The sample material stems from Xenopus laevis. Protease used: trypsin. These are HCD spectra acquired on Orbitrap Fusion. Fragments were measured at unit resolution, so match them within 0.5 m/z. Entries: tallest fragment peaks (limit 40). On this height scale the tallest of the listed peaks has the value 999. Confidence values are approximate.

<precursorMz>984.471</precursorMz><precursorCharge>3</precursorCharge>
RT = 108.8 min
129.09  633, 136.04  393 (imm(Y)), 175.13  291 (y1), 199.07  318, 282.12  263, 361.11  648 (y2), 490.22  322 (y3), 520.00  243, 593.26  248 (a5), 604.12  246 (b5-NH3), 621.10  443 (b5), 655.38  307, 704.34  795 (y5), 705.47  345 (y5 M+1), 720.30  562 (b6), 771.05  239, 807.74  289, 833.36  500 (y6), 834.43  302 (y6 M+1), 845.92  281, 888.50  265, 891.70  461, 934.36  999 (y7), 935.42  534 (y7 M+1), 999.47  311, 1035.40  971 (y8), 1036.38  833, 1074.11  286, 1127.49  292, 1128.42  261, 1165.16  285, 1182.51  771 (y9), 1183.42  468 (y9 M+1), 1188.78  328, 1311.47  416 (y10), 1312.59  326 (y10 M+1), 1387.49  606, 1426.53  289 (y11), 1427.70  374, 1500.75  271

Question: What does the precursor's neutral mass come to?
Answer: Result 2950.391 Da; calc: (m/z − 1.00728) × 3.

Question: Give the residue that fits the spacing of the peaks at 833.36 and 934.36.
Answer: It works out to 101.00, which fits threonine (T) (residue mass 101.05).

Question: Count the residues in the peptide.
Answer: 25 residues.

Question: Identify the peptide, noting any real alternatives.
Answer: TKDYIVGFTDLGNTDEFTTETLEWR
ID confidence: secure

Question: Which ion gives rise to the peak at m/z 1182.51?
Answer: Identity of m/z 1182.51: y9 - the last 9 residues (FTTETLEWR), charge 1+.